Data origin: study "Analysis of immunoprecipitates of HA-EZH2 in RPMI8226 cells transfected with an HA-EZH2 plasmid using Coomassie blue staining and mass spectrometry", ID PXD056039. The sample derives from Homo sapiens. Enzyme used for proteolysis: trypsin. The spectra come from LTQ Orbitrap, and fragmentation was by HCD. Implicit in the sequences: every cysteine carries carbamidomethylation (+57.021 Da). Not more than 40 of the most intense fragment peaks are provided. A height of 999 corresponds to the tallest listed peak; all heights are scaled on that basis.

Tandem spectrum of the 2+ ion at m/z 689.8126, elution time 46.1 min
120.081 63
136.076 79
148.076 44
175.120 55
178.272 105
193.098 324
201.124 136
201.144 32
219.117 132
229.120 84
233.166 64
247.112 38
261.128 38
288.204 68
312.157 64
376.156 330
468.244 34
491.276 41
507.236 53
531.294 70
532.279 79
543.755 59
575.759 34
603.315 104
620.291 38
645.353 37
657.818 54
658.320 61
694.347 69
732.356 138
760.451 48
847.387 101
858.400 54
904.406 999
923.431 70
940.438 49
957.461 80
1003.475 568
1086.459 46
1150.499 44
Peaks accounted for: y1 (175.120); y2 (288.204); y4 (532.279); y5 (603.315); y6 (732.356); y7 (847.387); y8 (904.406); y9 (1003.475); y10^2+ (575.759); b2 (229.120); b3 (376.156); b3-CH4SO (312.157); a2 (201.124); prec-CH4SO^2+ (657.818); internal M(ox)V-CO (219.117); internal M(ox)V (247.112); internal LM(ox) (261.128); prec-CH4SO^2+ 13C (658.320)
Peptide call: DLM(ox)VGDEAS(fo)ELR
Est. probability: 0.90
Other possibilities: n/a
Monoisotopic mass: 1377.6082 Da; Share of listed intensity explained: 67%; Backbone bonds with an ion: 9 of 11; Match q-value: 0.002; Protein's organism: Homo sapiens; Neutral mass: 1377.611 Da